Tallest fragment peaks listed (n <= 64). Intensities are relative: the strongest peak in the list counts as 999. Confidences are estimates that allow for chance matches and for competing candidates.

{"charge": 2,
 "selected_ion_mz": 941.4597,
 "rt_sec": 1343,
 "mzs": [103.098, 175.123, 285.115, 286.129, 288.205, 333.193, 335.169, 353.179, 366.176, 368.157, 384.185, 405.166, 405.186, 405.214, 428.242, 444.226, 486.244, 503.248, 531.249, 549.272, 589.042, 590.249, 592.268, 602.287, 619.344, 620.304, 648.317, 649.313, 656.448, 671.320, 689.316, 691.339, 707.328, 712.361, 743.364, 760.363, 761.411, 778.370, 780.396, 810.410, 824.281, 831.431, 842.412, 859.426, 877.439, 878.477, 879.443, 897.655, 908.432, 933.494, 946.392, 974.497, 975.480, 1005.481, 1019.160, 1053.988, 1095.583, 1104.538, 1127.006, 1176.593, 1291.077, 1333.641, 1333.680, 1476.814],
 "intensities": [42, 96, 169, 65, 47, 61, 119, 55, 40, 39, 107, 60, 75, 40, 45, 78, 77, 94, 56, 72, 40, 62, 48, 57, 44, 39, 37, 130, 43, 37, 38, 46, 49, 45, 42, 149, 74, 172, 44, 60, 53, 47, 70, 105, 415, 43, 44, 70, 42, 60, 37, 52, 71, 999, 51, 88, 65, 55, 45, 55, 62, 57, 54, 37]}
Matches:
1) SGAFSVASAVPPYPSMASR (prob. 90%)
Calculated mass: 1880.9091 Da
Precursor error: -2.2 ppm
Matched intensity: 48%
Precursor neutral mass: 1880.905 Da
Stretches of unproven order: S1-V6, P12-Y13, P14-M16, A17-R19
Peaks accounted for: 333.193 is y3+, 405.214 is internal AFSV, 503.248 is y9++, 531.249 is b6-H2O+, 549.272 is b6+, 602.287 is b7-H2O+, 620.304 is b7+, 648.317 is y6+, 689.316 is b8-H2O+, 707.328 is b8+, 760.363 is b9-H2O+, 778.370 is b9+, 859.426 is b10-H2O+, 877.439 is b10+, 908.432 is y8+, 974.497 is b11+, 1005.481 is y9+, 1104.538 is y10+, 1333.641 is y13+

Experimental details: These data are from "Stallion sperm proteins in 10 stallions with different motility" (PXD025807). The specimen is from Equus caballus. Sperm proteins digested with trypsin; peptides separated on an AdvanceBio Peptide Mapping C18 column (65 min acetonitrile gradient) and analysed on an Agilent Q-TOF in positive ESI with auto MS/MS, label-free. Sample details: material: spermatozoa; method: reversed-phase UHPLC, positive ESI, Q-TOF, auto MS/MS, label-free. Proteolysis: trypsin. Peptide fragmentation: CID.